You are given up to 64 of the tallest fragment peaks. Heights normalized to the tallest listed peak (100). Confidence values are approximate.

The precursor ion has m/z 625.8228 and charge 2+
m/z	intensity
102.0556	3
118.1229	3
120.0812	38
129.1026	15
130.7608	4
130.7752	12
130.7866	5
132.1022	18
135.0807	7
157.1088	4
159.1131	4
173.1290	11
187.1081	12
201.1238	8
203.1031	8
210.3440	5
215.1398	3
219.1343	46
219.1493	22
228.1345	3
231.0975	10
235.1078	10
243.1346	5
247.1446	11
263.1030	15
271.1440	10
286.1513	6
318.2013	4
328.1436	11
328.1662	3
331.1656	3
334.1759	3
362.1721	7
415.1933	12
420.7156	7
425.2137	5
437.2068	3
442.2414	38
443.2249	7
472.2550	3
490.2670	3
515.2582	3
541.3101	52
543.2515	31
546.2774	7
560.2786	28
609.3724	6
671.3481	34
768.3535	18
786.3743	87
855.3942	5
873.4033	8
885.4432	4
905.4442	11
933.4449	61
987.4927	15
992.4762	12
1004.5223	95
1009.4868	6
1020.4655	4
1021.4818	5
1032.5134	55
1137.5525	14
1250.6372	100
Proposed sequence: REEQKDFVSL, 99%
Modifications: none
Elemental formula: C54H87N15O19
Calculated monoisotopic mass: 1249.6303 Da
Precursor mass error: +0.6 ppm
Intensity explained: 68%
Source protein: Serine palmitoyltransferase 2 (SPTLC2, O15270)
Position in protein: 105-114
Taxon: Homo sapiens
Order not fixed by the main ion series: R1-E2
Peak assignments: {"132.10": "y1", "219.13": "y2", "318.20": "y3", "286.15": "b2", "415.19": "b3", "543.25": "b4", "671.35": "b5", "786.37": "b6", "933.44": "b7", "1032.51": "b8", "560.28": "b9++", "201.12": "y2-H2O", "515.26": "a4", "905.44": "a7", "1004.52": "a8", "1250.64": "parent", "159.11": "internal VS-CO", "187.11": "internal VS", "219.15": "internal FV-CO", "235.11": "internal DF-CO", "247.14": "internal FV", "263.10": "internal DF", "334.18": "internal FVS", "362.17": "internal DFV", "490.27": "internal KDFV", "102.06": "imm E", "120.08": "imm F"}

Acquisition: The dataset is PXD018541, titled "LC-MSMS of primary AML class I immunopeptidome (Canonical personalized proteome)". Sample: Homo sapiens. Sample details: material: leukemic blasts; clinical group: acute myeloid leukemia; extract: MHC class I peptides. Protease: none. Spectra from Q Exactive HF.